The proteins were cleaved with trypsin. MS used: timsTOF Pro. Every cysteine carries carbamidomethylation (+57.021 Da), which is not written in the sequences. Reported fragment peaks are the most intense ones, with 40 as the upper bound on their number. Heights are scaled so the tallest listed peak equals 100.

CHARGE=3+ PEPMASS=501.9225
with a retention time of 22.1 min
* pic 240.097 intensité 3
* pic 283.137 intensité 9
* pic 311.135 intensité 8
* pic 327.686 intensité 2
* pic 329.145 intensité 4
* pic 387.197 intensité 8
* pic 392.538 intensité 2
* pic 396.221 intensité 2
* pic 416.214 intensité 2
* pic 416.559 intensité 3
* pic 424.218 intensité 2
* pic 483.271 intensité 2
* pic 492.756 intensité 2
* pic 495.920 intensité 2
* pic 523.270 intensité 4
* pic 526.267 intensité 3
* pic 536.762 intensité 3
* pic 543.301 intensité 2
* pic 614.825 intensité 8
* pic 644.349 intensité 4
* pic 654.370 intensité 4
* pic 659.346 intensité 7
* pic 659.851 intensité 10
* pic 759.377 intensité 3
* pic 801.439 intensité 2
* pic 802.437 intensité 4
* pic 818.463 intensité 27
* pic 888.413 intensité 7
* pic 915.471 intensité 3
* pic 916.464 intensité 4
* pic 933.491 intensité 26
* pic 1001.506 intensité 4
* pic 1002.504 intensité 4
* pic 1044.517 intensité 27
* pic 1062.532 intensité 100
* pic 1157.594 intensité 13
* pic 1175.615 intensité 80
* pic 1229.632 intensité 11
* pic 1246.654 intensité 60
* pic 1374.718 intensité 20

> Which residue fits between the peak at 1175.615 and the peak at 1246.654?
Here the gap is 71.039, a match for alanine (A) with its residue mass of 71.037.

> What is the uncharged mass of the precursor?
Multiplying (m/z − 1.00728) by 3 gives a neutral mass of 1502.746 Da.

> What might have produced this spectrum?
1. EGAAIEDFKRPDR (99%)

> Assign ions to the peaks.
  387.197 y3
  543.301 y4
  818.463 y6
  933.491 y7
  1062.532 y8
  1175.615 y9
  1246.654 y10
  659.346 y11²⁺
  1374.718 y12
  329.145 b4
  526.267 y4-NH3
  654.370 y5-NH3
  327.686 y5-NH3²⁺
  801.439 y6-NH3
  915.471 y7-H2O
  916.464 y7-NH3
  1044.517 y8-H2O
  1157.594 y9-H2O
  1229.632 y10-NH3
  614.825 y10-H2O²⁺
  240.097 b3-H2O
  311.135 b4-H2O
  424.218 b5-H2O
  495.920 prec-H2O³⁺
  659.851 y11²⁺ iso1

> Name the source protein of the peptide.
UDP-glucose 6-dehydrogenase (CCNA_02465, A0A0H3C9U8), residues 155 to 167; it is shared, with other genes numbering 1.

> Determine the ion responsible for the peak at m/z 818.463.
m/z 818.463 is y6: the last 6 residues (FKRPDR), charge 1+.

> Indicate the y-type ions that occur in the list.
y3, y4, y6, y7, y8, y9, y10, y11 and y12.

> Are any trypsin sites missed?
The peptide has 1, after K9.